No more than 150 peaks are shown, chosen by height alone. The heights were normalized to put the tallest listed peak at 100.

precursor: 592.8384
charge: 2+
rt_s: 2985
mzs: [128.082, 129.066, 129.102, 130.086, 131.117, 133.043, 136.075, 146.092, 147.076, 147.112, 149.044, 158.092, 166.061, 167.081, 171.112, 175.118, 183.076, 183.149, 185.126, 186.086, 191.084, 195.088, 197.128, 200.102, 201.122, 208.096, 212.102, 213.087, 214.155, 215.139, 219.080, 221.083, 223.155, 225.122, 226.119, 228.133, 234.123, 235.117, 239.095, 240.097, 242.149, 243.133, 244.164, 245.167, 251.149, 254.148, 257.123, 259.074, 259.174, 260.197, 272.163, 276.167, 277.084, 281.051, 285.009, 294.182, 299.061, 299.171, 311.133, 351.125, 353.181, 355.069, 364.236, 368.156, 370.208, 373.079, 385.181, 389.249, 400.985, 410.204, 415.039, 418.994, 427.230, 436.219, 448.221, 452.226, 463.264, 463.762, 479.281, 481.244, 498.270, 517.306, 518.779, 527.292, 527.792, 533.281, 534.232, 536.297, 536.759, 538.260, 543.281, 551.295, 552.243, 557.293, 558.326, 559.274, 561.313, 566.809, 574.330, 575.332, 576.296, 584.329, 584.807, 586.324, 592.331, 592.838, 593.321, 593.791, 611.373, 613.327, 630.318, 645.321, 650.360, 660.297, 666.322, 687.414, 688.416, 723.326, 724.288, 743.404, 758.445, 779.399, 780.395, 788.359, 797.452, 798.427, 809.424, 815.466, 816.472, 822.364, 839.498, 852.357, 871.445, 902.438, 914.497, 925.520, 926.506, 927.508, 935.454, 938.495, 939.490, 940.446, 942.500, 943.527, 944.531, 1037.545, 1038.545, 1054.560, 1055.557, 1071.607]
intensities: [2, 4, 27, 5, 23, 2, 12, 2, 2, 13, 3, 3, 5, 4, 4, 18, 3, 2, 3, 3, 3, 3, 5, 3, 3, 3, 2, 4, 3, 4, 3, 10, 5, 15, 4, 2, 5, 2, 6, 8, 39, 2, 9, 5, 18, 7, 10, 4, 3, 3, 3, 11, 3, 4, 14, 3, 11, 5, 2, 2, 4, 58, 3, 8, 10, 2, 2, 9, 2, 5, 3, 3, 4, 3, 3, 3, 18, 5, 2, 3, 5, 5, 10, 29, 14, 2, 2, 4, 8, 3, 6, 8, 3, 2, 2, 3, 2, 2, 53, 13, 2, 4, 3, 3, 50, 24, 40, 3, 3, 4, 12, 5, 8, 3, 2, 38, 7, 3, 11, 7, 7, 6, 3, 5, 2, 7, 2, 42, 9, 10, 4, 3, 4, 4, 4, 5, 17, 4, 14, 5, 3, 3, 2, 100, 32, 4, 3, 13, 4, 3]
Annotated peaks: 175.12 -> y1, 276.17 -> y2, 389.25 -> y3, 517.31 -> y4, 574.33 -> y5, 687.41 -> y6, 815.47 -> y7, 943.53 -> y8, 536.30 -> y9++, 242.15 -> b2, 370.21 -> b3, 498.27 -> b4, 158.09 -> y1-NH3, 797.45 -> y7-H2O, 925.52 -> y8-H2O, 926.51 -> y8-NH3, 463.26 -> y8-H2O++, 1054.56 -> y9-NH3, 527.29 -> y9-H2O++, 225.12 -> b2-NH3, 353.18 -> b3-NH3, 481.24 -> b4-NH3, 650.36 -> b6-H2O, 779.40 -> b7-NH3, 214.16 -> a2, 584.33 -> parent-NH3++, 592.84 -> parent++, 171.11 -> int(LG), 186.09 -> int(GQ), 197.13 -> int(LT-H2O), 215.14 -> int(LT), 257.12 -> int(QQ), 299.17 -> int(QLG), 385.18 -> int(QQQ), 427.23 -> int(QQLG), 463.76 -> y8-H2O++ M+1, 527.79 -> y9-H2O++ M+1, 575.33 -> y5 M+1, 688.42 -> y6 M+1, 780.40 -> b7-NH3 M+1, 816.47 -> y7 M+1, 927.51 -> y8-NH3 M+1, 944.53 -> y8 M+1, 1055.56 -> y9-NH3 M+1
Peptide call: IQQQLGQLTR
ID confidence: 99%
Other possibilities: none close
PTMs: none; Elemental formula: C50H89N17O16; Calculated monoisotopic mass: 1183.6673 Da; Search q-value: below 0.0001; Observed mass: 1183.662 Da; Order taken from the database: none

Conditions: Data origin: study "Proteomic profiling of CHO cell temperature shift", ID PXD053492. Organism: Cricetulus griseus. Experimental condition: strain: CHO-K1 (monoclonal antibody producing); material: cells; medium: SFM-II; treatment: temperature shift to 31 °C. The digesting enzyme was trypsin. Peptides were fragmented with HCD and the spectra were recorded on Orbitrap Eclipse.